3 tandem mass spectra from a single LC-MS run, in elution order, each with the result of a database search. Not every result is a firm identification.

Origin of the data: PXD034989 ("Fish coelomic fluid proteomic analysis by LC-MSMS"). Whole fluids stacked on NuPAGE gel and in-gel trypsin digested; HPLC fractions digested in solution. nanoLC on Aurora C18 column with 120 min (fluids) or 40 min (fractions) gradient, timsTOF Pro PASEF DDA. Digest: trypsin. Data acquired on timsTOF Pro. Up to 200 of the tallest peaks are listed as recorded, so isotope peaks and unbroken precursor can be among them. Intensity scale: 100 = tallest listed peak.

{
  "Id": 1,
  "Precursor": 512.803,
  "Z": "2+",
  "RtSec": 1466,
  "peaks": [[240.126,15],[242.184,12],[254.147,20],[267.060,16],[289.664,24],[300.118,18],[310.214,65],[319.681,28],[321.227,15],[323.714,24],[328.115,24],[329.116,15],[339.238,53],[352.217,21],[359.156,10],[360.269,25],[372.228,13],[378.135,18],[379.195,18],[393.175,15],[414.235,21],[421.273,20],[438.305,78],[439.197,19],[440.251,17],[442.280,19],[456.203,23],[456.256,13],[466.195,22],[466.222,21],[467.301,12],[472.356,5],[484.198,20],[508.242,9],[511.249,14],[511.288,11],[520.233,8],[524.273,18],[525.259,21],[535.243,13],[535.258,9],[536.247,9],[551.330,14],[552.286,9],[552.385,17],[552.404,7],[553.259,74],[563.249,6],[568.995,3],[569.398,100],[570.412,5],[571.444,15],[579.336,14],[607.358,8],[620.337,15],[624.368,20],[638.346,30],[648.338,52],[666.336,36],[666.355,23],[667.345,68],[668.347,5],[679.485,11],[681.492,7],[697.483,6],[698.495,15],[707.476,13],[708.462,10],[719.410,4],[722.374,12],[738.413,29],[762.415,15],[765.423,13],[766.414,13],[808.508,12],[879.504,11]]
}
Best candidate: unassigned

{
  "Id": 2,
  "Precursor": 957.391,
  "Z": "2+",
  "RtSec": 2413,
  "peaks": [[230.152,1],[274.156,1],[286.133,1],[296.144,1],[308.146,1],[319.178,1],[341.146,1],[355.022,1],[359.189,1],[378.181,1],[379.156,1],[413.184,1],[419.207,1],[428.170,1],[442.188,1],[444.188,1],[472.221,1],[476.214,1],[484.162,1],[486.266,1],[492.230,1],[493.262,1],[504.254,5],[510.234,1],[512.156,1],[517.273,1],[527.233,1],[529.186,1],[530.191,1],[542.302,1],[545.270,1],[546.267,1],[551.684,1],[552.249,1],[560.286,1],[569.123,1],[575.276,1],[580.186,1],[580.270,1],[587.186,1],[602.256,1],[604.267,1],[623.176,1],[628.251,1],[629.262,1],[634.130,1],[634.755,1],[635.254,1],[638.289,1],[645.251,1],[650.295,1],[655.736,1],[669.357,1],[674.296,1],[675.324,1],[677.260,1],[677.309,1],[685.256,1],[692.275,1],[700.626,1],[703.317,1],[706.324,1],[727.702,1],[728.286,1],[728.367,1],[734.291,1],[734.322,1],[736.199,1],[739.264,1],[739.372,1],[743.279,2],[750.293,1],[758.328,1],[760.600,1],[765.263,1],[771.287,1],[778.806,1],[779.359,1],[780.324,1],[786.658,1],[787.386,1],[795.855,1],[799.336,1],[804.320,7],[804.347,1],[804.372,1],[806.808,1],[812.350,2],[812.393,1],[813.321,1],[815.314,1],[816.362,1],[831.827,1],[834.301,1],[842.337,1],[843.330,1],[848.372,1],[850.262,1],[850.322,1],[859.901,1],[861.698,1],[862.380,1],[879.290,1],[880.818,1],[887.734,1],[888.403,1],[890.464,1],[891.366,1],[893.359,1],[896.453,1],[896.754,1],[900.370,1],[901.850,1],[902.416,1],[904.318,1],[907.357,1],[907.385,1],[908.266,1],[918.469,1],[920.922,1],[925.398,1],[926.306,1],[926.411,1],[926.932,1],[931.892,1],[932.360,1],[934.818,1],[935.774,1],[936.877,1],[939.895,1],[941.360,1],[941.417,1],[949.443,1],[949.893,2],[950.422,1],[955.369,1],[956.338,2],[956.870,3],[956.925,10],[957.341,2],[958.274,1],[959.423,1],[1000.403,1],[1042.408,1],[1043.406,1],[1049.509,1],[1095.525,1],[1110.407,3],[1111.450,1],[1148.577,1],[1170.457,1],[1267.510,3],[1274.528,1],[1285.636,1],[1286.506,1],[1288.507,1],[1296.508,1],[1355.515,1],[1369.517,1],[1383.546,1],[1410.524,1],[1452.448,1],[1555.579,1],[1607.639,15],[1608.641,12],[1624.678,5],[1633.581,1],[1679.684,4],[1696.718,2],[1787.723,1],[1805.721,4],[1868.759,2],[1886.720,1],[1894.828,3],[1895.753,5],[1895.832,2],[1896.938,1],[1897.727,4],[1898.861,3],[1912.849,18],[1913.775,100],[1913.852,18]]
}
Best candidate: TKEWQMC[Carbamidomethyl]TDDDWGNK
Estimated confidence: 60%
Annotation:
230.152  b(2)
359.189  b(3)
504.254  y(4)
545.270  b(4)
602.256  y(5)-NH3
685.256  y(11)²⁺
734.322  y(6)
804.372  b(6)
834.301  y(13)-NH3²⁺
932.360  y(8)-H2O
1110.407  y(9)
1369.517  y(11)
1410.524  b(11)
1555.579  y(12)
1913.775  parent

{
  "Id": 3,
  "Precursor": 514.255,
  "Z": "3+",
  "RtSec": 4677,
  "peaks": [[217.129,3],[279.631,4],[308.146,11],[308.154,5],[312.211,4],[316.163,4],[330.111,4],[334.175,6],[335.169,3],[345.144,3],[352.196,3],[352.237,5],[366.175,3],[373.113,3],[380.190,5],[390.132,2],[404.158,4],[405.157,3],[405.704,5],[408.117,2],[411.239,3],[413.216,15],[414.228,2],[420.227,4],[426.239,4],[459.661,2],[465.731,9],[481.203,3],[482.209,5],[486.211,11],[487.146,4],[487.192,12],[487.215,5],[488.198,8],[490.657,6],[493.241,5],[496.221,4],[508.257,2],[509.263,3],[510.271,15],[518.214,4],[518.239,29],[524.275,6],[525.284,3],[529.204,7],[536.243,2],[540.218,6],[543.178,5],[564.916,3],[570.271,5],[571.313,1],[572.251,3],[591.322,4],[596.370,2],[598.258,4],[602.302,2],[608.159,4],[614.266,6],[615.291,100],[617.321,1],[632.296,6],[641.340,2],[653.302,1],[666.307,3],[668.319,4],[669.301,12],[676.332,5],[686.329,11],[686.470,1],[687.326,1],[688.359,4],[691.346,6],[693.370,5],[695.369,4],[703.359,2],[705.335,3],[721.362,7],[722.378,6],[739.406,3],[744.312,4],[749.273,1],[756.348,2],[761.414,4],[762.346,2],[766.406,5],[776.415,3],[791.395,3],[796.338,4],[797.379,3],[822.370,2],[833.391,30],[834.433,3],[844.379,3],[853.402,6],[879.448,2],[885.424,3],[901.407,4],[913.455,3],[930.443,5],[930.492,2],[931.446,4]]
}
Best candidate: unassigned